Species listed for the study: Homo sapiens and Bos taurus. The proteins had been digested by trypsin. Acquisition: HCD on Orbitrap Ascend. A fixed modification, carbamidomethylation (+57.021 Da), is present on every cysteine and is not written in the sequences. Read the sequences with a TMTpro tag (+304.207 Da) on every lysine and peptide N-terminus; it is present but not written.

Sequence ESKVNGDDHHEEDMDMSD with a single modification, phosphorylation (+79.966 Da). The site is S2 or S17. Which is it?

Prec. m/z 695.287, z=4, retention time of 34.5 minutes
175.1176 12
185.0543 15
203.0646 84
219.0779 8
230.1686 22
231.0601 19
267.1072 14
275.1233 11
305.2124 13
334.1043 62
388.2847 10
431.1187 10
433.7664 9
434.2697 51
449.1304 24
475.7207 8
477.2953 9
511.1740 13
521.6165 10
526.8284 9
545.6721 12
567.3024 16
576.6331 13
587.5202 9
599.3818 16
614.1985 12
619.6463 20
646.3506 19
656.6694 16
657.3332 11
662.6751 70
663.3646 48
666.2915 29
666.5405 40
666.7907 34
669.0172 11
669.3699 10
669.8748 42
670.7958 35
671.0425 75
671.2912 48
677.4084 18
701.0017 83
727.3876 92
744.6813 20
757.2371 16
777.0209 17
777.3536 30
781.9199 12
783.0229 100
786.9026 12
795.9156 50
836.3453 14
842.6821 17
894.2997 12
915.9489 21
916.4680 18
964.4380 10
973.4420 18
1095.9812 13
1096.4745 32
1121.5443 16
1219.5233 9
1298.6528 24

b13+++ at 701.0017, b8++ at 727.3876 and b15+++ at 783.0229: consistent with S17, not with S2. S17 bears the modification, and the peptide is ESKVNGDDHHEEDMDMS[Phospho]D.

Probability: 99%
What each peak is: 477.2953 b3++, 526.8284 b4++, 669.8748 b7++, 727.3876 b8++, 795.9156 b9++, 576.6331 b10+++, 619.6463 b11+++, 701.0017 b13+++, 744.6813 b14+++, 783.0229 b15+++, 203.0646 y2-H3PO4, 334.1043 y3-H3PO4, 449.1304 y4-H3PO4, 545.6721 y9-H3PO4++, 614.1985 y10-H3PO4++, 670.7958 parent-H3PO4++++, 231.0601 internal DD, 267.1072 internal HE, 275.1233 internal HH, 511.1740 internal HEED, 305.2124 whole tag, 671.0425 parent-H3PO4++++ iso1, 671.2912 parent-H3PO4++++ iso2